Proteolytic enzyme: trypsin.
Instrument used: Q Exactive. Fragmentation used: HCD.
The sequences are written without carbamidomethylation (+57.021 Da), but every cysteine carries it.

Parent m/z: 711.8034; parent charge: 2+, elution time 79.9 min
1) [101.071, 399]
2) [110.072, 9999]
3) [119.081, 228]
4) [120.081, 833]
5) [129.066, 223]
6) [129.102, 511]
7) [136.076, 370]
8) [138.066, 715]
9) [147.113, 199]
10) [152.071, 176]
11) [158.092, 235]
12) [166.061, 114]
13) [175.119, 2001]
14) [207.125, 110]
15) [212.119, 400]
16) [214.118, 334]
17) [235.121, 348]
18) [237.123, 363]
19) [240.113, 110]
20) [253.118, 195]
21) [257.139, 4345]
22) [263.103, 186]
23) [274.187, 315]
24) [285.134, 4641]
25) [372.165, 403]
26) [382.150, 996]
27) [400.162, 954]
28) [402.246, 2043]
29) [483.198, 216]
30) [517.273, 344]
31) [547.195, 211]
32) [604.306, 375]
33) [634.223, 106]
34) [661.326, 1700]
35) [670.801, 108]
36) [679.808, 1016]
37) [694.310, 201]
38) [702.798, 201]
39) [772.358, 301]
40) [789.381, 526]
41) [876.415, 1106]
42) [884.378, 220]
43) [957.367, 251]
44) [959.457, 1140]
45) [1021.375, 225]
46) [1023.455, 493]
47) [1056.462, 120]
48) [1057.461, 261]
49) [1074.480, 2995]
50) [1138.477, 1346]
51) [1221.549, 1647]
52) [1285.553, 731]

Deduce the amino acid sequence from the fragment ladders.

At charge 2+, a precursor m/z of 711.8034 gives a neutral mass of 1421.592 Da.

y-ion ladder, read starting at the C-terminus, from H2O plus a proton (19.018):
y1 175.119: +156.101 = R
y2 274.187: +99.068 = V
y3 402.246: +128.059 = Q
y4 517.273: +115.027 = D
y5 604.306: +87.033 = S
y6 661.326: +57.020 = G
y7 789.381: +128.055 = Q
y8 876.415: +87.034 = S
y9 1023.455: +147.040 = M(+15.99)
y10 1138.477: +115.022 = D
y11 1285.553: +147.076 = F
The last y ion falls 137.05 short of MH+, which corresponds to H

b ladder (N-terminus first), start = proton (1.007):
b2 285.134: +284.127 = possibly F + H (order not shown)
b3 400.162: +115.028 = D
b4 547.195: +147.033 = M(+15.99)
b5 634.223: +87.028 = S
b ion 1021.375: +387.152 = unidentified residues
Interval from the last b ion to the full peptide (MH+ less H2O): 383.21 = unidentified residues

Match = HFDM(+15.99)SQGSDQVR, mass (calc.) = 1421.599 Da.

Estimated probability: 0.99
Fragment assignments: y1 at 175.12 | y2 at 274.19 | y3 at 402.25 | y4 at 517.27 | y5 at 604.31 | y6 at 661.33 | y7 at 789.38 | y8 at 876.42 | y9 at 1023.46 | y10 at 1138.48 | y11 at 1285.55 | b2 at 285.13 | b3 at 400.16 | b4 at 547.20 | b5 at 634.22 | b9 at 1021.38 | y1-NH3 at 158.09 | y7-NH3 at 772.36 | y9-CH4SO at 959.46 | y10-CH4SO at 1074.48 | y11-CH4SO at 1221.55 | b3-H2O at 382.15 | b4-CH4SO at 483.20 | b9-CH4SO at 957.37 | a2 at 257.14 | a3 at 372.17 | parent-CH4SO++ at 679.81 | parent-H2O++ at 702.80 | internal-FD at 263.10 | imm. Q at 101.07 | imm. H at 110.07 | imm. F at 120.08